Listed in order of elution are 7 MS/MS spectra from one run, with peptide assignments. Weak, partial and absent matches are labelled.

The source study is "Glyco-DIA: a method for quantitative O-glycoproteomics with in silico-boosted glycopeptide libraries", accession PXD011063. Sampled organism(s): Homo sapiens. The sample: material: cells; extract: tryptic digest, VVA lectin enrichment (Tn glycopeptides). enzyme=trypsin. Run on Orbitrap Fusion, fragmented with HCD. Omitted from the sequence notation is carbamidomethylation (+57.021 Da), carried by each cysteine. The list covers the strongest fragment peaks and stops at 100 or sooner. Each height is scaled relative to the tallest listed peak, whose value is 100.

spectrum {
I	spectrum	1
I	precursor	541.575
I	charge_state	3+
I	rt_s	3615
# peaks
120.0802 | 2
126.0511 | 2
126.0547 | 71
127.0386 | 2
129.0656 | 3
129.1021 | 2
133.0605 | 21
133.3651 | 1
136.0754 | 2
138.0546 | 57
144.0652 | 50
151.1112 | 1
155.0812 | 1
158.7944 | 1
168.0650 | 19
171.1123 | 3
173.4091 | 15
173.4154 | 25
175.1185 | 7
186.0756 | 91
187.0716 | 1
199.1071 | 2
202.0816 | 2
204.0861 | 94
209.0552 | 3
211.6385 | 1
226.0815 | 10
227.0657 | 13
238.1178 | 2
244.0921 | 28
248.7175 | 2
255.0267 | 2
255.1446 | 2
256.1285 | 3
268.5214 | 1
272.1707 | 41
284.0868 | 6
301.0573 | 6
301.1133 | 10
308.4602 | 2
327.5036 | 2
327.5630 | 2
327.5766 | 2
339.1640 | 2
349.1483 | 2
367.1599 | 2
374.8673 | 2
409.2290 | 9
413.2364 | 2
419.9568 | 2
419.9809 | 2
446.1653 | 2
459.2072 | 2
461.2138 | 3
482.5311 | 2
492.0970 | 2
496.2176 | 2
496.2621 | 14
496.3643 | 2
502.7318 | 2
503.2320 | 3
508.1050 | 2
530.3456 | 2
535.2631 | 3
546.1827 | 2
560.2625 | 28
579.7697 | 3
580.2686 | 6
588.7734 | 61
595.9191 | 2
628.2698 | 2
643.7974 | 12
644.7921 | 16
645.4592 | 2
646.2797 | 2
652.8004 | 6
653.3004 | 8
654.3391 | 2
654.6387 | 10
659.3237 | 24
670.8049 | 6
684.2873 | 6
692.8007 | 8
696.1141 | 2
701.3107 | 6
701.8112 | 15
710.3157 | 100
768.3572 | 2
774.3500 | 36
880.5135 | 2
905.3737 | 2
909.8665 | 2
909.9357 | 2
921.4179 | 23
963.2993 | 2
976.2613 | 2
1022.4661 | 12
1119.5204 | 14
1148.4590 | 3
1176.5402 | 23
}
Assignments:
m/z 175.1185: y1
m/z 272.1707: y2
m/z 409.2290: y3
m/z 496.2621: y4
m/z 659.3237: y5
m/z 774.3500: y6
m/z 921.4179: y7
m/z 461.2138: y7^2+
m/z 1022.4661: y8
m/z 1119.5204: y9
m/z 560.2625: y9^2+
m/z 1176.5402: y10
m/z 588.7734: y10^2+
m/z 652.8004: y11^2+
m/z 244.0921: b2
m/z 301.1133: b3
m/z 646.2797: b6
m/z 1148.4590: b10
m/z 255.1446: y2-17
m/z 502.7318: y8-18^2+
m/z 579.7697: y10-18^2+
m/z 643.7974: y11-18^2+
m/z 226.0815: b2-18
m/z 227.0657: b2-17
m/z 284.0868: b3-17
m/z 628.2698: b6-18
m/z 138.0546: oxonium HexNAc fragment
m/z 144.0652: oxonium HexNAc fragment
m/z 168.0650: oxonium HexNAc-2H2O
m/z 186.0756: oxonium HexNAc-H2O
m/z 204.0861: oxonium HexNAc
m/z 710.3157: Y0^2+
m/z 155.0812: int. GP
m/z 171.1123: int. PT-28
m/z 199.1071: int. PT
m/z 238.1178: int. GPT-18
m/z 256.1285: int. GPT
m/z 120.0802: immonium F
m/z 136.0754: immonium Y
m/z 653.3004: y11^2+ iso1
Best match: DQGPTFDYSHPR + O-linked sugar of composition HexNAc1 (+203.079 Da) (site open)
Confidence: 90%
Measured neutral mass: 1621.703 Da

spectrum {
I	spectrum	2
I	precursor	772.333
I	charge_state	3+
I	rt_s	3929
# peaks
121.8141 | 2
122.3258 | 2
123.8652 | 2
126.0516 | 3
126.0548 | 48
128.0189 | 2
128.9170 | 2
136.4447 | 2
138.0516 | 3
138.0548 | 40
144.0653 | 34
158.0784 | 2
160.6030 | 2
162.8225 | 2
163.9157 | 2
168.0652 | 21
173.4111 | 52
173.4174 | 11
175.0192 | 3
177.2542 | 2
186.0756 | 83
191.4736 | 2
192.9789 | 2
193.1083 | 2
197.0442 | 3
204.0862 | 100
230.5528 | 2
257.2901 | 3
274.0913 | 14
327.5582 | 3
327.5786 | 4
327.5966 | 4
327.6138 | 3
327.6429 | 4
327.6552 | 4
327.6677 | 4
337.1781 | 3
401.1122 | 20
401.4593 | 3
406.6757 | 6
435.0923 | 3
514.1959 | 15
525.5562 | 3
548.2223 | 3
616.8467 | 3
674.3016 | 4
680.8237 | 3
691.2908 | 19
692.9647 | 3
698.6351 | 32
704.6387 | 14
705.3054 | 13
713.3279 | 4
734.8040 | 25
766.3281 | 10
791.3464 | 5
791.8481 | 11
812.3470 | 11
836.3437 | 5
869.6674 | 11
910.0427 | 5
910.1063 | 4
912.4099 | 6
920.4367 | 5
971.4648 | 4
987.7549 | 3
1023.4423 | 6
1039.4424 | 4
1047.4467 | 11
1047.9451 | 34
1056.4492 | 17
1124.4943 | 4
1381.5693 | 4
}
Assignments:
m/z 812.3470: y7
m/z 406.6757: y7^2+
m/z 1023.4423: y9
m/z 1124.4943: y10
m/z 1381.5693: y12
m/z 691.2908: y12^2+
m/z 734.8040: y13^2+
m/z 791.3464: y14^2+
m/z 912.4099: y16^2+
m/z 401.1122: b3-17
m/z 514.1959: b4-17
m/z 713.3279: b6-18
m/z 138.0548: oxonium HexNAc fragment
m/z 144.0653: oxonium HexNAc fragment
m/z 168.0652: oxonium HexNAc-2H2O
m/z 186.0756: oxonium HexNAc-H2O
m/z 204.0862: oxonium HexNAc
m/z 704.6387: Y0^3+
m/z 1056.4492: Y0^2+
Best match: QCELLSPCTPNPCEHGGR and O-linked sugar of composition HexNAc1 (+203.079 Da), position not fixed by the fragments
Confidence: 90%
Measured neutral mass: 2313.977 Da

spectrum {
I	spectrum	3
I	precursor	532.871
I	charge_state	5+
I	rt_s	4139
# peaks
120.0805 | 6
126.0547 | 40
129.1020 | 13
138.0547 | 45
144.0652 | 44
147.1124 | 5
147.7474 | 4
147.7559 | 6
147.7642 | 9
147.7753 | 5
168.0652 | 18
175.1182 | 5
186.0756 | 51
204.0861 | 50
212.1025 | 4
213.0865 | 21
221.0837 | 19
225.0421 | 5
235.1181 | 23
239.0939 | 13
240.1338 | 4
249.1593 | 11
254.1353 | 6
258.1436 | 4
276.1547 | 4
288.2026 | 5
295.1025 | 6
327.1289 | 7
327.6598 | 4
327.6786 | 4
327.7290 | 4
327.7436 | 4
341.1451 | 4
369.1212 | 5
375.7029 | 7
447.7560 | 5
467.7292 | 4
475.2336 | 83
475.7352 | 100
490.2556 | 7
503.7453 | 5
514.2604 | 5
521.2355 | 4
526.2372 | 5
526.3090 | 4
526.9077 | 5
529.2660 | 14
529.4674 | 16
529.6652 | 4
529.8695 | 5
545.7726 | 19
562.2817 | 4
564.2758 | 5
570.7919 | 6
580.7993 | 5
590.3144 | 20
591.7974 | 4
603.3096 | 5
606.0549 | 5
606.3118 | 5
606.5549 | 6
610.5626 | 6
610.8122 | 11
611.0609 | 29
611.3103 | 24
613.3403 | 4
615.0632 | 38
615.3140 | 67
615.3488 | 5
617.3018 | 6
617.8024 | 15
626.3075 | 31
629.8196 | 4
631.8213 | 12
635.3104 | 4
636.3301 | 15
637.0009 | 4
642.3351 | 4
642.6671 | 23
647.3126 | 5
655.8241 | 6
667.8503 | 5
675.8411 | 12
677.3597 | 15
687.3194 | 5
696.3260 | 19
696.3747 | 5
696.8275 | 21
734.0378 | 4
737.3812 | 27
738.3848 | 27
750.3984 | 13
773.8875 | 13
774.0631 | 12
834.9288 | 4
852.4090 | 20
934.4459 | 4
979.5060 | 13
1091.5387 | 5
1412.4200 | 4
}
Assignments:
m/z 175.1182: y1
m/z 526.3090: y4
m/z 613.3403: y5
m/z 750.3984: y6
m/z 375.7029: y6^2+
m/z 979.5060: y8
m/z 490.2556: y8^2+
m/z 667.8503: y11^2+
m/z 773.8875: y13^2+
m/z 774.0631: y20^3+
m/z 235.1181: b2
m/z 564.2758: b5
m/z 677.3597: b6
m/z 562.2817: b10^2+
m/z 626.3075: b11^2+
m/z 675.8411: b12^2+
m/z 1091.5387: b19^2+
m/z 545.7726: y9-17^2+
m/z 617.3018: b11-18^2+
m/z 138.0547: oxonium HexNAc fragment
m/z 144.0652: oxonium HexNAc fragment
m/z 168.0652: oxonium HexNAc-2H2O
m/z 186.0756: oxonium HexNAc-H2O
m/z 204.0861: oxonium HexNAc
m/z 615.0632: Y0^4+
m/z 341.1451: int. PDQ
m/z 615.3140: Y0^4+ iso1
Best match: HPEVTLPHPDQVQTQHSHLTR and O-linked sugar of composition HexNAc1 (+203.079 Da), position not fixed by the fragments
Confidence: 90%
Measured neutral mass: 2659.319 Da

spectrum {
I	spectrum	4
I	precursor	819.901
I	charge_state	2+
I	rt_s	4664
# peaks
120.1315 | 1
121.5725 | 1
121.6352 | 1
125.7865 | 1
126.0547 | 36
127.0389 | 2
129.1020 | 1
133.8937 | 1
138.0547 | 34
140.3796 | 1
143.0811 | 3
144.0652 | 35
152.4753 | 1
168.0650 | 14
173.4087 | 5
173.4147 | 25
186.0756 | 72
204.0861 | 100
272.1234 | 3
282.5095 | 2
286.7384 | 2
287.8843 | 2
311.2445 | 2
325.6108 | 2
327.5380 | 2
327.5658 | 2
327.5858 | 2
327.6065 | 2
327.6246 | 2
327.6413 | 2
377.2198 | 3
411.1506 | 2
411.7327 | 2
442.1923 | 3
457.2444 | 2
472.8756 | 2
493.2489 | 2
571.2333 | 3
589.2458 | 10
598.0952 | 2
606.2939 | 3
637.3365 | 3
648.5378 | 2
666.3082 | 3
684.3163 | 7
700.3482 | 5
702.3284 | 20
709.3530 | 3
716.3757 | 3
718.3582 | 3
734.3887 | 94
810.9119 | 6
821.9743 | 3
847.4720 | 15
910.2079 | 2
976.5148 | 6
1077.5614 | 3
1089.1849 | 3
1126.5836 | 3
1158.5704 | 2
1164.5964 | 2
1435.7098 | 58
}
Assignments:
m/z 377.2198: y3
m/z 637.3365: y5
m/z 734.3887: y6
m/z 847.4720: y7
m/z 976.5148: y8
m/z 1077.5614: y9
m/z 1164.5964: y10
m/z 143.0811: b2
m/z 272.1234: b3
m/z 589.2458: b6
m/z 702.3284: b7
m/z 1158.5704: b11
m/z 129.1020: y1-18
m/z 442.1923: b5-18
m/z 571.2333: b6-18
m/z 684.3163: b7-18
m/z 138.0547: oxonium HexNAc fragment
m/z 144.0652: oxonium HexNAc fragment
m/z 168.0650: oxonium HexNAc-2H2O
m/z 186.0756: oxonium HexNAc-H2O
m/z 204.0861: oxonium HexNAc
m/z 718.3582: Y0^2+
m/z 1435.7098: Y0
m/z 457.2444: int. PPYV
Best match: AAESTEIPPYVMK with O-linked sugar of composition HexNAc1 (+203.079 Da) (unlocalised)
Confidence: 90%
Measured neutral mass: 1637.787 Da

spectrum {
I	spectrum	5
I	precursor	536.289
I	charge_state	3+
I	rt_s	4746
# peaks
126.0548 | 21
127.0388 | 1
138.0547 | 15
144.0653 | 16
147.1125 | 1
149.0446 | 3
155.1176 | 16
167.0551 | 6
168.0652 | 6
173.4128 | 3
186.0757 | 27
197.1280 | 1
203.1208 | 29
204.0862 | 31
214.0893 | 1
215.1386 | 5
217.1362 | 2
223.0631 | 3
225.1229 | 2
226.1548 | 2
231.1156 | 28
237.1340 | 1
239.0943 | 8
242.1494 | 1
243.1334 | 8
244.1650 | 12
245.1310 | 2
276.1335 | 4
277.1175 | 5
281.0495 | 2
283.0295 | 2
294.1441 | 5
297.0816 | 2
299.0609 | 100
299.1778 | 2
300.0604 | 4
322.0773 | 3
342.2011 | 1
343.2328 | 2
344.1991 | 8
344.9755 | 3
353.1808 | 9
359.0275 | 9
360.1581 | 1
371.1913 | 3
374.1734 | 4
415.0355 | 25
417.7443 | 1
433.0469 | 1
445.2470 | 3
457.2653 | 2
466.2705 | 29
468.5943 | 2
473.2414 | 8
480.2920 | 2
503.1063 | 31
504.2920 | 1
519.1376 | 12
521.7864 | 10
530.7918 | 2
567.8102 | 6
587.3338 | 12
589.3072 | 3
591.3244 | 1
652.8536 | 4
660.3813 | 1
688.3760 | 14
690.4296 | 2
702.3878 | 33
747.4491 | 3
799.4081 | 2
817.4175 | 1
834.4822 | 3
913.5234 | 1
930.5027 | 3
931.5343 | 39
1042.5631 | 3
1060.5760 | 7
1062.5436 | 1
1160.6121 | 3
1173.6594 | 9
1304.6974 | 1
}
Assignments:
m/z 147.1125: y1
m/z 244.1650: y2
m/z 343.2328: y3
m/z 480.2920: y4
m/z 690.4296: y6
m/z 747.4491: y7
m/z 834.4822: y8
m/z 417.7443: y8^2+
m/z 931.5343: y9
m/z 466.2705: y9^2+
m/z 1060.5760: y10
m/z 530.7918: y10^2+
m/z 1173.6594: y11
m/z 587.3338: y11^2+
m/z 1304.6974: y12
m/z 652.8536: y12^2+
m/z 231.1156: b2
m/z 344.1991: b3
m/z 473.2414: b4
m/z 1160.6121: b11
m/z 226.1548: y2-18
m/z 913.5234: y9-18
m/z 457.2653: y9-18^2+
m/z 1042.5631: y10-18
m/z 521.7864: y10-18^2+
m/z 203.1208: a2
m/z 445.2470: a4
m/z 138.0547: oxonium HexNAc fragment
m/z 144.0653: oxonium HexNAc fragment
m/z 168.0652: oxonium HexNAc-2H2O
m/z 186.0757: oxonium HexNAc-H2O
m/z 204.0862: oxonium HexNAc
m/z 468.5943: Y0^3+
m/z 702.3878: Y0^2+
m/z 197.1280: int. VP
m/z 215.1386: int. IE-28
m/z 217.1362: int. MI-28
m/z 225.1229: int. IE-18
m/z 237.1340: int. HV
m/z 243.1334: int. IE
m/z 245.1310: int. MI
m/z 374.1734: int. MIE
m/z 589.3072: int. PSGPIH
Best match: VMIEPS[+203.0794]GPIHVPK
Confidence: 90%
Chemical formula: C72H119N17O22S | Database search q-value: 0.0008 | Measured neutral mass: 1605.845 Da

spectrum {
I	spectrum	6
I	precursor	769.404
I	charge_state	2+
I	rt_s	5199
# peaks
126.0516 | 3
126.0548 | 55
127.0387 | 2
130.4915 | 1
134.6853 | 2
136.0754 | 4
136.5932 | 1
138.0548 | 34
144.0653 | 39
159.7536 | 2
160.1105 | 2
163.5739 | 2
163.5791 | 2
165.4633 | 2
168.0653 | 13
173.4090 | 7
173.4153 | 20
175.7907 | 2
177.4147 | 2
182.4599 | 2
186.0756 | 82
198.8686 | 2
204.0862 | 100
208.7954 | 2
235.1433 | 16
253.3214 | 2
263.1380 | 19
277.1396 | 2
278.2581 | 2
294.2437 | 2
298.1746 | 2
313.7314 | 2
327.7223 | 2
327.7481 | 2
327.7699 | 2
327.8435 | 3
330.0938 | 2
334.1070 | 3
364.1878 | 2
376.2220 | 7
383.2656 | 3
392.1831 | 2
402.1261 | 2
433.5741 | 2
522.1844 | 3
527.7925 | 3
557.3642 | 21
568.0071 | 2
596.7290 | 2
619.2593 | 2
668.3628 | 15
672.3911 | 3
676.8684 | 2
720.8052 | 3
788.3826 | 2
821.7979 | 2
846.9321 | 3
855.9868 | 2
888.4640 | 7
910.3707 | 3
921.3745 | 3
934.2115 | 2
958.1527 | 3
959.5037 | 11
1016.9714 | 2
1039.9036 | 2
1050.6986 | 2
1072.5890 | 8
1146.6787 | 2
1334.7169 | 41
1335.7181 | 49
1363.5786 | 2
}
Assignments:
m/z 557.3642: y5
m/z 672.3911: y6
m/z 888.4640: y8
m/z 959.5037: y9
m/z 1072.5890: y10
m/z 263.1380: b2
m/z 376.2220: b3
m/z 527.7925: y10-18^2+
m/z 235.1433: a2
m/z 138.0548: oxonium HexNAc fragment
m/z 144.0653: oxonium HexNAc fragment
m/z 168.0653: oxonium HexNAc-2H2O
m/z 186.0756: oxonium HexNAc-H2O
m/z 204.0862: oxonium HexNAc
m/z 1334.7169: Y0
m/z 298.1746: int. PSL
m/z 136.0754: immonium Y
m/z 1335.7181: Y0 iso1
Best match: VYLATDDPSLLK with O-linked sugar of composition HexNAc1 (+203.079 Da) (unlocalised)
Confidence: 90%
Measured neutral mass: 1536.793 Da

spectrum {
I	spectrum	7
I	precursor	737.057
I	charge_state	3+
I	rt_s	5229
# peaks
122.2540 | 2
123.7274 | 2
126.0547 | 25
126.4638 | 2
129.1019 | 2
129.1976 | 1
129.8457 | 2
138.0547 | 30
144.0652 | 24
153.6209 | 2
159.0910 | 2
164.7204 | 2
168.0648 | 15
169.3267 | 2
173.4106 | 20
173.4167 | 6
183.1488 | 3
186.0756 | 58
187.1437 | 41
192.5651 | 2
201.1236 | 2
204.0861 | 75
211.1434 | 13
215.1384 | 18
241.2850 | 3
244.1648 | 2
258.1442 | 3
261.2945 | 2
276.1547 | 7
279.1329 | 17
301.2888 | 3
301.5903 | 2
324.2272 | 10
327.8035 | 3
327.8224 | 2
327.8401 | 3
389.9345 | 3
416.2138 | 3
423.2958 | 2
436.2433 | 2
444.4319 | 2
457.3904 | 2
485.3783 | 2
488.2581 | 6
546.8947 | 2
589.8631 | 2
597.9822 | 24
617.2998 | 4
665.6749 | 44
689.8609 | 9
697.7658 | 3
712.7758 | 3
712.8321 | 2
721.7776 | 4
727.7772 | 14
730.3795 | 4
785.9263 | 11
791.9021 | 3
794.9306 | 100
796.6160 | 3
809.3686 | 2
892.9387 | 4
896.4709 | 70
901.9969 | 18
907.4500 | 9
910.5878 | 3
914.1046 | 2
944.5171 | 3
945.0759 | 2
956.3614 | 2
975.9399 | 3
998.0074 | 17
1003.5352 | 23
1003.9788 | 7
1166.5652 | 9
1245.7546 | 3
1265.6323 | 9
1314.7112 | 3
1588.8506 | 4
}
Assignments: -
Best match: not identified
Measured neutral mass: 2208.149 Da